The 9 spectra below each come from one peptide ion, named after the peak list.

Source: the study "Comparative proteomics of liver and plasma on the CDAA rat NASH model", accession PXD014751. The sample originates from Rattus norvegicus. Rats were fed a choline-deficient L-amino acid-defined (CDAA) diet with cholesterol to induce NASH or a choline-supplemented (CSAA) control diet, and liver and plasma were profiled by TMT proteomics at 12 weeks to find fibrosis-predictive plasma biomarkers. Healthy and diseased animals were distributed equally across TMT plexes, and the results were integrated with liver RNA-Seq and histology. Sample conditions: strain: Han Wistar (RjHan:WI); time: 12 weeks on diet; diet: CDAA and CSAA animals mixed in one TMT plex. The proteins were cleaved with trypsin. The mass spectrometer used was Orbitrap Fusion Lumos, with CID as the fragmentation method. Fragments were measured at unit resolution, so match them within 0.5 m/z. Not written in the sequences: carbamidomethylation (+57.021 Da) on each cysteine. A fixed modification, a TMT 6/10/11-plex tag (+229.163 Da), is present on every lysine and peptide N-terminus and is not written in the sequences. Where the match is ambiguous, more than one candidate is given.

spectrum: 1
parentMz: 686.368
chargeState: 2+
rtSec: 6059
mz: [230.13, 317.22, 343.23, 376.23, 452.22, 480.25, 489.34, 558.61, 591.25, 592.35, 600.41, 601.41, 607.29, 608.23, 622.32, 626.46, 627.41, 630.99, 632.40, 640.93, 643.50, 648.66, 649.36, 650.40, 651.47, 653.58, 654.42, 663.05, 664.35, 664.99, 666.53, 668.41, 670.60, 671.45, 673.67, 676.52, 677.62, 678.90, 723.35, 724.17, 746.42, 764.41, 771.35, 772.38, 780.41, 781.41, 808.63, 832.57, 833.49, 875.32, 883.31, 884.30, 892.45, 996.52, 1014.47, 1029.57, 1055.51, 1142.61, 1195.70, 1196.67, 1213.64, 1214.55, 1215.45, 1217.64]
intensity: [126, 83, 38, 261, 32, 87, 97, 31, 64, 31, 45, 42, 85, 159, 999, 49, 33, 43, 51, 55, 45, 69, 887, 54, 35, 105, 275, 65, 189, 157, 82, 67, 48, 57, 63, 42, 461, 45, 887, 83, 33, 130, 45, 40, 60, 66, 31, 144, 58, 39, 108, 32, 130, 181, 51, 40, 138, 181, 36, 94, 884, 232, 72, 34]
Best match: SYQDCIK, near certain, 99%
Monoisotopic mass: 1370.7270 Da
Annotated peaks: 376.23 -> y1, 489.34 -> y2, 649.36 -> y3, 764.41 -> y4, 892.45 -> y5, 1055.51 -> y6, 317.22 -> b1, 480.25 -> b2, 608.23 -> b3, 723.35 -> b4, 883.31 -> b5, 996.52 -> b6, 632.40 -> y3-NH3, 746.42 -> y4-H2O, 591.25 -> b3-NH3, 452.22 -> a2, 677.62 -> precursor-H2O²⁺, 592.35 -> b3-NH3 isotope, 650.40 -> y3 isotope, 724.17 -> b4 isotope, 884.30 -> b5 isotope

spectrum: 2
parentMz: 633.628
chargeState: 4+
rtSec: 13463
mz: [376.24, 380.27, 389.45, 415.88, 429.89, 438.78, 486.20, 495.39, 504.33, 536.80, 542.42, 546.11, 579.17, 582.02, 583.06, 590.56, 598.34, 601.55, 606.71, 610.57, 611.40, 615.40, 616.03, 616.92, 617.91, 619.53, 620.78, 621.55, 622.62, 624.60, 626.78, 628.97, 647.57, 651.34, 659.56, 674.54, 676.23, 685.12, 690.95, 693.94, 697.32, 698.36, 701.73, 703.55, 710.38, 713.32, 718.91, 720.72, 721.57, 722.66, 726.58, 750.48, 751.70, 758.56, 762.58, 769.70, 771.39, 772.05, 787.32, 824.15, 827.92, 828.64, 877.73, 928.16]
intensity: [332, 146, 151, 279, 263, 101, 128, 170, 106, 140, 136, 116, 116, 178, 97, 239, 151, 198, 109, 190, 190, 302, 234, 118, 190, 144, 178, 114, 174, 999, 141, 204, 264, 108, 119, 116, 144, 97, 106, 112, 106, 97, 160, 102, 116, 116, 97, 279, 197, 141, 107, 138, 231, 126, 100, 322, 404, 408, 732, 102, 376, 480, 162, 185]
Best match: LVPHTVLTFMFLEQLRK at M+1, near certain, 99%
Monoisotopic mass: 2529.4911 Da | Source protein: Mitochondrial dicarboxylate carrier (Slc25a10, O89035)
Annotated peaks: 376.24 -> y1, 647.57 -> y8²⁺, 771.39 -> y10²⁺, 827.92 -> y11²⁺, 877.73 -> y12²⁺, 928.16 -> y13²⁺, 389.45 -> b5²⁺, 546.11 -> b8²⁺, 619.53 -> b9²⁺, 685.12 -> b10²⁺, 758.56 -> b11²⁺

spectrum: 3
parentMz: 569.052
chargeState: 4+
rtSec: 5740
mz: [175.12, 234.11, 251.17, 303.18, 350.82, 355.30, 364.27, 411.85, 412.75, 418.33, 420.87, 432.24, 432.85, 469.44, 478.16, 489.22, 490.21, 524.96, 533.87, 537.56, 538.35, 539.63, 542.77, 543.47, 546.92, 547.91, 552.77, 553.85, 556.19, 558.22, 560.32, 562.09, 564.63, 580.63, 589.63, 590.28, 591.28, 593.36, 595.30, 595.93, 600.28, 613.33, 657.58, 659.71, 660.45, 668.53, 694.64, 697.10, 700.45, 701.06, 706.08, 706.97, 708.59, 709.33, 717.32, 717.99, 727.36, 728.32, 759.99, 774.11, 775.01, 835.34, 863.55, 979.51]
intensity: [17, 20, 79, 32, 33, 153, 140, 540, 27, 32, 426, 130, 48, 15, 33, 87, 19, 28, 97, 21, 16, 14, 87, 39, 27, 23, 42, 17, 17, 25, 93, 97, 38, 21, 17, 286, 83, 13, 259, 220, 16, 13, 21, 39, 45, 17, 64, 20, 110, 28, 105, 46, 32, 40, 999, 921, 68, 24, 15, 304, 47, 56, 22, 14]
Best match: KLYPNDEDIHTANER, near certain, 99%
Monoisotopic mass: 2272.1854 Da | Source protein: Argininosuccinate lyase (Asl, P20673)
Annotated peaks: 418.33 -> y3, 489.22 -> y4, 590.28 -> y5, 727.36 -> y6, 364.27 -> y6²⁺, 420.87 -> y7²⁺, 478.16 -> y8²⁺, 542.77 -> y9²⁺, 706.08 -> y12²⁺, 700.45 -> b2, 350.82 -> b2²⁺, 863.55 -> b3, 432.24 -> b3²⁺, 595.30 -> b6²⁺, 717.32 -> b8²⁺, 774.11 -> b9²⁺, 562.09 -> b10³⁺, 709.33 -> y6-H2O, 411.85 -> y7-H2O²⁺, 533.87 -> y9-H2O²⁺, 490.21 -> y4 isotope, 591.28 -> y5 isotope, 728.32 -> y6 isotope

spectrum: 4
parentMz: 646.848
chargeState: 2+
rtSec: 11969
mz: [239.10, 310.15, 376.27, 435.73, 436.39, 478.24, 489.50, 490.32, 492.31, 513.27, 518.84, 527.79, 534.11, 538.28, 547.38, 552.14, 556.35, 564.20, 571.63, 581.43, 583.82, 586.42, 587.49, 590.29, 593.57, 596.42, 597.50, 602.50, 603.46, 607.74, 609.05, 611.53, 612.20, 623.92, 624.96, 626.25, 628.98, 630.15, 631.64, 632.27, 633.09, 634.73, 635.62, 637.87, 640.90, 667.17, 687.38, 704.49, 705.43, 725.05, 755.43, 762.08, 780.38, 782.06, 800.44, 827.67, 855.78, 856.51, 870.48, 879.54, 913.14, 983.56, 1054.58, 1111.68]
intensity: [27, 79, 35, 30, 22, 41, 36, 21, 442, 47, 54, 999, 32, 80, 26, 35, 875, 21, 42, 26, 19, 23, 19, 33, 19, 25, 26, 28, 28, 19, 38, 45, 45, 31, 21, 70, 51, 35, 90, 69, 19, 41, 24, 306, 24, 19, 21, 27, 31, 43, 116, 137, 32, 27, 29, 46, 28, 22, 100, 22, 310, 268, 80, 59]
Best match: SPVLEDIAGY, near certain, 99%
Monoisotopic mass: 1291.6863 Da | Source protein: Apolipoprotein B-100 (Apob, Q7TMA5)
Annotated peaks: 239.10 -> y2, 310.15 -> y3, 538.28 -> y5, 780.38 -> y7, 879.54 -> y8, 513.27 -> b3, 755.43 -> b5, 870.48 -> b6, 983.56 -> b7, 1054.58 -> b8, 1111.68 -> b9, 637.87 -> precursor-H2O²⁺

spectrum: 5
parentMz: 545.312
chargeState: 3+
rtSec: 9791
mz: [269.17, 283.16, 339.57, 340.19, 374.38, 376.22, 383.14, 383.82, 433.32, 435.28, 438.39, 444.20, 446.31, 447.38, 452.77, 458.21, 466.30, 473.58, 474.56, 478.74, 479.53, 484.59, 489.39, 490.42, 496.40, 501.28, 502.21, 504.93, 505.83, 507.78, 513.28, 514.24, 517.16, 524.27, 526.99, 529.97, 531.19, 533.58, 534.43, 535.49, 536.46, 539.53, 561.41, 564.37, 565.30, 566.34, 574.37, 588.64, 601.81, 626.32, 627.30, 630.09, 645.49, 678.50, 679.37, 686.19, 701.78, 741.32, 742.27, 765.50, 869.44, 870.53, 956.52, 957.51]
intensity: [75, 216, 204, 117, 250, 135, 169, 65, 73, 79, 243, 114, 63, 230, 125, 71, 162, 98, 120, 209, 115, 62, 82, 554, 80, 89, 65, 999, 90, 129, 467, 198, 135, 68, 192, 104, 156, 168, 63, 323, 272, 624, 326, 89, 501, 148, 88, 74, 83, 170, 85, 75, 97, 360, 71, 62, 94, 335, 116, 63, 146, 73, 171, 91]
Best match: HVVLSQDIPHIF, near certain, 99%
Monoisotopic mass: 1632.9191 Da | Source protein: Prolow-density lipoprotein receptor-related protein 1 (Lrp1, G3V928)
Annotated peaks: 513.28 -> y4, 626.32 -> y5, 741.32 -> y6, 869.44 -> y7, 435.28 -> y7²⁺, 956.52 -> y8, 478.74 -> y8²⁺, 535.49 -> y9²⁺, 466.30 -> b2, 565.30 -> b3, 283.16 -> b3²⁺, 765.50 -> b5, 447.38 -> b6²⁺, 504.93 -> b7²⁺, 561.41 -> b8²⁺, 490.42 -> b11³⁺, 438.39 -> b6-H2O²⁺ or a2, 678.50 -> b4 or b10²⁺, 539.53 -> precursor-H2O³⁺, 514.24 -> y4 isotope, 566.34 -> b3 isotope, 627.30 -> y5 isotope, 742.27 -> y6 isotope, 870.53 -> y7 isotope, 957.51 -> y8 isotope

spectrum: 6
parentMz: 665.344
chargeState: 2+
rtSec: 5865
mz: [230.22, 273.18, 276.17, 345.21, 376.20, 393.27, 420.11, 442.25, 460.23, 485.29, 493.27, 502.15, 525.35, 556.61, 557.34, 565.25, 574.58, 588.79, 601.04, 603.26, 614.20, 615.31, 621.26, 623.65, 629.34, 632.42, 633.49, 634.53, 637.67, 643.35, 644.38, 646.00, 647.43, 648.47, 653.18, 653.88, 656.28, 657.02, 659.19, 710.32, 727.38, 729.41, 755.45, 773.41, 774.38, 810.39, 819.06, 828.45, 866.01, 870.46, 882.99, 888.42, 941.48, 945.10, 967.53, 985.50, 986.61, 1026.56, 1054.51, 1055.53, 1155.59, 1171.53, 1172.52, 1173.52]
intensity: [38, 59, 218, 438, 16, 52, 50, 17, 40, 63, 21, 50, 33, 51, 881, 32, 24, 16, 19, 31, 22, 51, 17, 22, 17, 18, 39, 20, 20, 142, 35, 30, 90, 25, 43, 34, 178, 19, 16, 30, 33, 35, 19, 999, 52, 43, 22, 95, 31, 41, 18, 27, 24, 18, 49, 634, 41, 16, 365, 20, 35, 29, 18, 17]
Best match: DPN(deam)GLTPETR, near certain, 99%
Monoisotopic mass: 1328.6775 Da | Source protein: Retinol-binding protein 4 (Rbp4, P04916)
Annotated peaks: 276.17 -> y2, 502.15 -> y4, 603.26 -> y5, 773.41 -> y7, 888.42 -> y8, 985.50 -> y9, 493.27 -> y9²⁺, 345.21 -> b1, 442.25 -> b2, 557.34 -> b3, 614.20 -> b4, 727.38 -> b5, 828.45 -> b6, 1054.51 -> b8, 1155.59 -> b9, 485.29 -> y4-NH3, 755.45 -> y7-H2O, 870.46 -> y8-H2O, 967.53 -> y9-H2O, 710.32 -> b5-NH3, 810.39 -> b6-H2O, 656.28 -> precursor-H2O²⁺, 774.38 -> y7 isotope, 986.61 -> y9 isotope, 1055.53 -> b8 isotope

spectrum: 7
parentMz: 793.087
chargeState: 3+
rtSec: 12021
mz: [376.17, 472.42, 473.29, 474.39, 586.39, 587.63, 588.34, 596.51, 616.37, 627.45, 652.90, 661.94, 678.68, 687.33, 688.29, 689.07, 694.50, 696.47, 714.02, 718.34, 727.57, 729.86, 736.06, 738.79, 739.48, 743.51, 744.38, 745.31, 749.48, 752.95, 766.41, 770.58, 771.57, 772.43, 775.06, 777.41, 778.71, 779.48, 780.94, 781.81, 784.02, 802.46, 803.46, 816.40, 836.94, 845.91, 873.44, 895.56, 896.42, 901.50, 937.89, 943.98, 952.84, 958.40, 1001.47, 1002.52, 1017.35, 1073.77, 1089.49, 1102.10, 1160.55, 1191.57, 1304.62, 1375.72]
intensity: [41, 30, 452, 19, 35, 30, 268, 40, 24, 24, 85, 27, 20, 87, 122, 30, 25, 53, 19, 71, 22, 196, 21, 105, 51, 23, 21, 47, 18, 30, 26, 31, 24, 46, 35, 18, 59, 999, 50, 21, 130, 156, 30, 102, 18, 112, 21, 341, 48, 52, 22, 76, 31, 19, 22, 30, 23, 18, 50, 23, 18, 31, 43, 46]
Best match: N(deam)TGIEAPDYLATVDVDPK, very likely, 95%
Monoisotopic mass: 2376.2466 Da | Source protein: Methanethiol oxidase (Selenbp1, Q8VIF7)
Annotated peaks: 376.17 -> y1, 473.29 -> y2, 588.34 -> y3, 687.33 -> y4, 802.46 -> y5, 901.50 -> y6, 1002.52 -> y7, 937.89 -> y15²⁺, 616.37 -> b4, 745.31 -> b5, 816.40 -> b6, 1191.57 -> b9, 1304.62 -> b10, 652.90 -> b10²⁺, 1375.72 -> b11, 688.29 -> b11²⁺, 738.79 -> b12²⁺, 845.91 -> b14²⁺, 895.56 -> b15²⁺, 1001.47 -> b17²⁺, 729.86 -> b12-H2O²⁺, 779.48 -> b13-H2O²⁺, 943.98 -> b16-H2O²⁺, 474.39 -> y2 isotope, 803.46 -> y5 isotope

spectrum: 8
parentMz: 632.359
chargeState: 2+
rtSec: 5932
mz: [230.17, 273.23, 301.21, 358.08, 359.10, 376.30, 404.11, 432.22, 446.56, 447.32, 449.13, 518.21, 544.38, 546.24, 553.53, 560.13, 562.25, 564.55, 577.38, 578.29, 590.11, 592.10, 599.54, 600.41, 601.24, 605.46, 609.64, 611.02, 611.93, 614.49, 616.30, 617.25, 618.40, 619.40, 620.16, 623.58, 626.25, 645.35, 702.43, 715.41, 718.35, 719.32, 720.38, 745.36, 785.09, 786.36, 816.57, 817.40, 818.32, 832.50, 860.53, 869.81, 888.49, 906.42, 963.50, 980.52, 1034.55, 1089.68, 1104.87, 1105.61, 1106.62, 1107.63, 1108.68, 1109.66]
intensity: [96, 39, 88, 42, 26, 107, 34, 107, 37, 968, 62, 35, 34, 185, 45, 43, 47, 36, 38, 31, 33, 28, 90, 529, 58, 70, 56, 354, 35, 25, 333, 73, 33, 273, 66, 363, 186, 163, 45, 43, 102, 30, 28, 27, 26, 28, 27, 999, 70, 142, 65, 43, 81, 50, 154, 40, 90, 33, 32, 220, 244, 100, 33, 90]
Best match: AMNVGDAK, near certain, 99%
Monoisotopic mass: 1262.7059 Da | Source protein: Catechol O-methyltransferase (Comt, P22734)
Annotated peaks: 376.30 -> y1, 447.32 -> y2, 562.25 -> y3, 619.40 -> y4, 718.35 -> y5, 832.50 -> y6, 963.50 -> y7, 301.21 -> b1, 432.22 -> b2, 546.24 -> b3, 645.35 -> b4, 702.43 -> b5, 817.40 -> b6, 888.49 -> b7, 544.38 -> y3-H2O, 273.23 -> a1, 518.21 -> a3, 623.58 -> precursor-H2O²⁺, 719.32 -> y5 isotope, 818.32 -> b6 isotope

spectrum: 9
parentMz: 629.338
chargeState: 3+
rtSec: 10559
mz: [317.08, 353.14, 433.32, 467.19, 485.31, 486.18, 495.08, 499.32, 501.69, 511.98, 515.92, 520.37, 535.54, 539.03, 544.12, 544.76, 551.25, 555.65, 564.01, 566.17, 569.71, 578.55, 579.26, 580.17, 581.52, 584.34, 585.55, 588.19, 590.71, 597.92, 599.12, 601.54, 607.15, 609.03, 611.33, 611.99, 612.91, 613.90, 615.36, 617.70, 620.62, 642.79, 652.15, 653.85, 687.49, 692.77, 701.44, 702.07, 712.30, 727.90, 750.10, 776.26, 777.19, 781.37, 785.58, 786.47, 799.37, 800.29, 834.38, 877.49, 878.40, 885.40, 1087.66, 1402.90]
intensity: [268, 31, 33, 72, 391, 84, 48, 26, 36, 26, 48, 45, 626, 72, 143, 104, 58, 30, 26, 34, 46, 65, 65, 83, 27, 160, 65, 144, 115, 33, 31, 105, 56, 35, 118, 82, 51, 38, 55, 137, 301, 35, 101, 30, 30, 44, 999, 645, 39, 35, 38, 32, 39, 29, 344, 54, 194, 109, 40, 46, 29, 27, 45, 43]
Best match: LSAAVSETVSQVPAPSN, very likely, 90%
Monoisotopic mass: 1884.9996 Da | Source protein: Calpastatin (Cast, P27321)
Annotated peaks: 317.08 -> y3, 485.31 -> y5, 584.34 -> y6, 712.30 -> y7, 799.37 -> y8, 1087.66 -> b9, 544.12 -> b9²⁺, 588.19 -> b10²⁺, 652.15 -> b11²⁺, 701.44 -> b12²⁺, 750.10 -> b13²⁺, 785.58 -> b14²⁺, 877.49 -> b16²⁺, 467.19 -> y5-H2O, 535.54 -> b9-H2O²⁺, 486.18 -> y5 isotope, 800.29 -> y8 isotope